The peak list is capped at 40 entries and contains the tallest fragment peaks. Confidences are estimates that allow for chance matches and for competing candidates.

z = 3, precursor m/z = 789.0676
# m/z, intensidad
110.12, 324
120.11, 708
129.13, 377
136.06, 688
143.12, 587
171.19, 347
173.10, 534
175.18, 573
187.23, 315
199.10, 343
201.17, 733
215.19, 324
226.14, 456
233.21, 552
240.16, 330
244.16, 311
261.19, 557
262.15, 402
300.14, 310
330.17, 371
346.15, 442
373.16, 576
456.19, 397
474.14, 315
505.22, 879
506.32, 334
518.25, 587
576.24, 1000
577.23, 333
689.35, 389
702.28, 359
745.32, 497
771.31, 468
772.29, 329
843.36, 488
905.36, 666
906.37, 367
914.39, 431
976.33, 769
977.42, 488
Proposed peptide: IFEQPQFTVEAVADTLAGWSR
Probability correct: 90%
Mods: none
Chemical formula: C108H161N27O33
Mass error: +2.5 ppm
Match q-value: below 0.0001
Residues the ladder does not order: I1-F2, E3-Q4, P5-V12, D14-T15, G18-W19
Labelled peaks:
- y5, 576.24
- y4, 505.22
- y9, 976.33
- imm. F, 120.11
- y8, 905.36
- b4, 518.25
- y1, 175.18
- b2, 261.19
- a2, 233.21
- y9 isotope, 977.42
- y2, 262.15
- y6, 689.35
- y8 isotope, 906.37
- y4 isotope, 506.32
- y5 isotope, 577.23

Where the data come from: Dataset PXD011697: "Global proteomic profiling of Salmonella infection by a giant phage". Sample species: Salmonella phage SPN3US. Conditions of this sample: material: cells; medium: M9CA medium with glucose. Protease used: trypsin. Data acquired on Orbitrap Fusion Lumos. Low-resolution MS/MS; allow 0.5 m/z on fragment masses.